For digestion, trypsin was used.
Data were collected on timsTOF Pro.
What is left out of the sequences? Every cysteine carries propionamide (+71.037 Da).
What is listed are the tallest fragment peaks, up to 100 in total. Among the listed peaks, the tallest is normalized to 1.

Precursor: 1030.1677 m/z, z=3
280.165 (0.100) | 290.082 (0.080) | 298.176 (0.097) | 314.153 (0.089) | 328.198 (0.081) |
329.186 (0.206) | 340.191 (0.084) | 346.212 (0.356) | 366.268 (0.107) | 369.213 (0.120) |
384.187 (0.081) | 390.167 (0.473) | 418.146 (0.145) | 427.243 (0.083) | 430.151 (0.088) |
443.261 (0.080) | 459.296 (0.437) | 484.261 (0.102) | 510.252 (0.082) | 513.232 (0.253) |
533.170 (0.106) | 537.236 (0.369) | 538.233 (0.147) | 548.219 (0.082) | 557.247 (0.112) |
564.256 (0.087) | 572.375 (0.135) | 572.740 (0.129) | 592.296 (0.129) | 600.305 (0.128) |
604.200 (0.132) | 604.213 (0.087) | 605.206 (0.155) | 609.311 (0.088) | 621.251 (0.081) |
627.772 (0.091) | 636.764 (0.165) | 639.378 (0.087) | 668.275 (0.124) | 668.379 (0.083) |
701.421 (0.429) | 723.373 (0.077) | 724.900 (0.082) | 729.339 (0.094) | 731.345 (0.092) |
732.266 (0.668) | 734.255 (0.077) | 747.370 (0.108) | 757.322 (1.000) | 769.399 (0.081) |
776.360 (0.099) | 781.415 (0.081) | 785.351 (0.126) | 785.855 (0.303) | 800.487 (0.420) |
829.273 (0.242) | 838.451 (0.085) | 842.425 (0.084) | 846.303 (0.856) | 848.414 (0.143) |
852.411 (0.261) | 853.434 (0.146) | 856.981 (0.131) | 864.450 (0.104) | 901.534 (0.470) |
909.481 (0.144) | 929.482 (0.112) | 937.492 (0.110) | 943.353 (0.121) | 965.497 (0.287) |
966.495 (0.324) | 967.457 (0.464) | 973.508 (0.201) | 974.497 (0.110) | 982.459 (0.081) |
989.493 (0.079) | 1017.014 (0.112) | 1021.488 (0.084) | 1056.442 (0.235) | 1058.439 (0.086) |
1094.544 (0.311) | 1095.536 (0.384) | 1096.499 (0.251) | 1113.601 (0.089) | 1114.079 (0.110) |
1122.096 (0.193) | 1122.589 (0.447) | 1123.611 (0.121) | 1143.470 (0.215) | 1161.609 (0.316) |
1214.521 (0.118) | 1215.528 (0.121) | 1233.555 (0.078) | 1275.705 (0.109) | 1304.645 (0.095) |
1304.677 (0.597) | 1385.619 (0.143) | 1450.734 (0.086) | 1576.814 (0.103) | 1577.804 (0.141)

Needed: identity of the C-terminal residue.
K, lysine.

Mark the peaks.
y3 +QAK (346.212) | y4 +L (459.296) | y5 +L (572.375) | y6 +E (701.421) | y7 +V (800.487) | y8 +T (901.534) | y10 +ME (1161.609) | y14 (1576.814) | y16 2+ +LQ (909.481) | y18 2+ +AG (973.508) | y19 2+ +S (1017.014) | y21 2+ +PL (1122.096) | b2 +CD (290.082) | b3 +Q (418.146) | b4 +D (533.170) | b5 +A (604.200) | b6 +Q (732.266) | b7 +N (846.303) | b8 +P (943.353) | b9 +L (1056.442) | b10 +S (1143.470) | b11 +A (1214.521) | y3-H2O (328.198) | y3-NH3 (329.186) | y17-NH3 2+ (929.482) | y21-NH3 2+ (1113.601) | b7-NH3 (829.273) | int. PLS-H2O (280.165) | int. PLS (298.176) | int. PLSA (369.213) | int. CLME (548.219) | y21 2+ 13C (1122.589) | b11 13C (1215.528) | y14 13C (1577.804)

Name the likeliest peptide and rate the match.
CDQDAQNPLSAGLQGACLMETVELLQAK [0.99]

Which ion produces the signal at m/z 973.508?
The ion at m/z 973.508 is y18 2+, corresponding to the last 18 residues (AGLQGACLMETVELLQAK), charge 2+.

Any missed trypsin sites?
Zero missed sites.